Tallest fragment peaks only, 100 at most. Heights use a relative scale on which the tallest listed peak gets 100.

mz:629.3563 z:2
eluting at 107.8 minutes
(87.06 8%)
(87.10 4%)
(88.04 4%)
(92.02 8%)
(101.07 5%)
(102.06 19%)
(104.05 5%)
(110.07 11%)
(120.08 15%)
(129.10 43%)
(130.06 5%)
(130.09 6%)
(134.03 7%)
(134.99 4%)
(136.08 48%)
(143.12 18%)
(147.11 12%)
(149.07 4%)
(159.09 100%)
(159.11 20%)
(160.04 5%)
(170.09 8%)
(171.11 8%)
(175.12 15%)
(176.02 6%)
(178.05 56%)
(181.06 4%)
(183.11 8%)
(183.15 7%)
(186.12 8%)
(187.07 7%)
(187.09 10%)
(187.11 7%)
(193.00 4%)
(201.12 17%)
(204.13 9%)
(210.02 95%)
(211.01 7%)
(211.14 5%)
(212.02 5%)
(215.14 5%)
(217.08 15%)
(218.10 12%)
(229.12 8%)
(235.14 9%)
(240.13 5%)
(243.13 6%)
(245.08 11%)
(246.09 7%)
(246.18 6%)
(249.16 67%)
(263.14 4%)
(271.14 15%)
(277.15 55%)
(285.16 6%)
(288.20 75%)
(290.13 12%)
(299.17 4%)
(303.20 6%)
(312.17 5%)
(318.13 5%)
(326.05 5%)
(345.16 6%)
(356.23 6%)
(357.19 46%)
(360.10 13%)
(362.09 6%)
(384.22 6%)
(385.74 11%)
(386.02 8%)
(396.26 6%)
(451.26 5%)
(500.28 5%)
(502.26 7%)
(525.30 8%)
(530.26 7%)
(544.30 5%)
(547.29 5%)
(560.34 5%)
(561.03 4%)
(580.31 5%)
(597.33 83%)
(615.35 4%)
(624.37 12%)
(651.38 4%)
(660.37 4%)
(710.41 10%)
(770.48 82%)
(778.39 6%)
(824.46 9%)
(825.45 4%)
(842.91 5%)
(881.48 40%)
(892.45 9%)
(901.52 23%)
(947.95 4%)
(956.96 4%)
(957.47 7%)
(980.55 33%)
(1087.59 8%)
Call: IYVGNLPPDIR isolated at M+1, highly likely, 90%
Modifications: none
Elemental formula: C58H93N15O16
Share of listed intensity explained: 34%
Order taken from the database: I1-Y2, P8-D9
Identified fragments: y5 = 597.33; y2 = 288.20; a2 = 249.16; b2 = 277.15; immonium Y = 136.08; y8 = 881.48; y9 = 980.55; y1 = 175.12; internal-VGN = 271.14; y6 = 710.41; y7 = 824.46; immonium N = 87.06; b5-NH3 = 530.26; internal-GNL = 285.16; internal-VGNL = 384.22; y4 = 500.28; y5-NH3 = 580.31; b5 = 547.29; y5(2+) = 299.17; immonium D = 88.04; b6 = 660.37
Further peaks fit a co-eluting peptide: GLWMPLGKEVK, charge 2, m/z 629.35; its peaks: y1 = 147.11; b2 = 171.11; y2 = 246.18; b3 = 357.19; y5 = 560.34; y7 = 770.48; y8 = 901.52; y9 = 1087.59

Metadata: The study covers Homo sapiens and Mus musculus. The protease used was trypsin. Instrument of acquisition: Q Exactive.